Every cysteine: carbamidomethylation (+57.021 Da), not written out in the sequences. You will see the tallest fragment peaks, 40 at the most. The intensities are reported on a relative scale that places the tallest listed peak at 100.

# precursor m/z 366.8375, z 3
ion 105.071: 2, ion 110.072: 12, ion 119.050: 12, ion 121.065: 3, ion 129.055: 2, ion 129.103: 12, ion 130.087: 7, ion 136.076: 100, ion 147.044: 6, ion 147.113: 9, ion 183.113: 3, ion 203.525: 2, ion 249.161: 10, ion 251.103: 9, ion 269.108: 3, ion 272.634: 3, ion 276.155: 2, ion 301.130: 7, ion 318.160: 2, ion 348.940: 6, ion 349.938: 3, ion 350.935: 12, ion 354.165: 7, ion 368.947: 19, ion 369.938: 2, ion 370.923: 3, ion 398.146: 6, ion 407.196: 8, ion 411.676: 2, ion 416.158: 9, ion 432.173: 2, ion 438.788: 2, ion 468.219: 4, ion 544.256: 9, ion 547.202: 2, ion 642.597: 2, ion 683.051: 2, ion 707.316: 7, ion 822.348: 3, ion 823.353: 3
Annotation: 147.113 -> y1 | 276.155 -> y2 | 407.196 -> y3 | 544.256 -> y4 | 272.634 -> y4^2 | 707.316 -> y5 | 354.165 -> y5^2 | 822.348 -> y6 | 411.676 -> y6^2 | 468.219 -> y7^2 | 823.353 -> b6 | 129.103 -> y1-18 | 130.087 -> y1-17 | 249.161 -> a2 | 269.108 -> internal-HM | 301.130 -> internal-YH | 416.158 -> internal-DYH | 432.173 -> internal-YHM | 110.072 -> Imm-H | 136.076 -> Imm-Y
Leading candidate: YLDYHMEK
Estimated confidence: 0.99
Formula: C50H71N11O15S; Error: +5.0 ppm; Bond coverage: 7 of 7; Species: Homo sapiens; Neutral mass: 1097.491 Da; Order not shown by the fragments: none

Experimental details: Organism(s): Homo sapiens. Sample conditions: method: Q Exactive, LC-MS/MS. Enzyme used for proteolysis: trypsin. The method of fragmentation was HCD.